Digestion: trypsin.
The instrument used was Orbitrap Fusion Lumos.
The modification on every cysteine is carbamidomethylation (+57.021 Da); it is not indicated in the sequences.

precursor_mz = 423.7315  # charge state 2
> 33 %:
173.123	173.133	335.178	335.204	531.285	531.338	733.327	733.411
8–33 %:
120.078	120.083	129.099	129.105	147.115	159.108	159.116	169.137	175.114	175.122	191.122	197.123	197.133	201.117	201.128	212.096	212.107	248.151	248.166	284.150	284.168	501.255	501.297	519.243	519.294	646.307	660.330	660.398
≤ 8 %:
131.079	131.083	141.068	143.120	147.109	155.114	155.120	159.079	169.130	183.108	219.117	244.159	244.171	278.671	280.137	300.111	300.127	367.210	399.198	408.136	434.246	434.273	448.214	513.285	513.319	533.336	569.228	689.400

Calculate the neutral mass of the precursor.
The neutral mass is 845.448 Da, from (m/z − 1.00728) × 2.

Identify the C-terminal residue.
That is lysine (K).

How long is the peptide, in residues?
8 amino acid residues.

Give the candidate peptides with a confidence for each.
* LSDPVSTK, 99%

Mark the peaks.
531.338 (y5), 335.204 (y3), 173.133 (a2), 733.411 (y7), 129.105 (y1-H2O), 201.128 (b2), 248.166 (y2), 147.115 (y1), 513.319 (y5-H2O), 434.273 (y4), 367.210 (y7^2+)

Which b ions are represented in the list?
b2.

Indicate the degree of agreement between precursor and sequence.
Calc. m/z 423.7320, error -1.2 ppm.